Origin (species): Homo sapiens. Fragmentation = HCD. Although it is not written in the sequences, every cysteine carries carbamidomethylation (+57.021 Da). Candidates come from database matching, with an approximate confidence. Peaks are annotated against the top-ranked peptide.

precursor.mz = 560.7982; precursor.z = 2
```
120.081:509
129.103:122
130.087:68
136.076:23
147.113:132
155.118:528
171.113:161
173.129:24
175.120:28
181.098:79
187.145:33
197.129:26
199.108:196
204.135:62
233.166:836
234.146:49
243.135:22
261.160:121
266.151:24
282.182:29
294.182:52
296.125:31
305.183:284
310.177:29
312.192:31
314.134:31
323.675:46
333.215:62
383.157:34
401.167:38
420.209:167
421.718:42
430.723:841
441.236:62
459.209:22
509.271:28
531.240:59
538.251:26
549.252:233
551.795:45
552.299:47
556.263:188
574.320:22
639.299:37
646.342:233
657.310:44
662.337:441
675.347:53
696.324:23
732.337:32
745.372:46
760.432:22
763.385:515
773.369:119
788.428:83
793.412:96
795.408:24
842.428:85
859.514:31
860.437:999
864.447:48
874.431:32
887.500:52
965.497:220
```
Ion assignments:
y1 +K: 147.113
y2 +G: 204.135
y3 +T: 305.183
y4 +D: 420.209
y5 +E: 549.252
y6 +I: 662.337
y7 +T: 763.385
y8 +P: 860.437
y8++: 430.723
b2 +FI: 261.160
y1-H2O: 129.103
y1-NH3: 130.087
y5-H2O: 531.240
y7-H2O: 745.372
y8-H2O: 842.428
y8-H2O++: 421.718
a2: 233.166
precursor-H2O++: 551.795
int(PT-CO): 171.113
int(PT-H2O): 181.098
int(PT): 199.108
int(IE): 243.135
int(IPT-H2O): 294.182
int(IPT): 312.192
int(PTIE): 441.236
int(TIED): 459.209
int(PTIED): 556.263
int(PTIEDT): 657.310
imm F: 120.081
precursor-H2O++ 13C: 552.299
Top hit: FIPTIEDTGK
Est. probability: 99%
Monoisotopic mass: 1119.5812 Da
Explained intensity: 75%
Protein: Vascular cell adhesion protein 1 (VCAM1, P19320)
Organism: Homo sapiens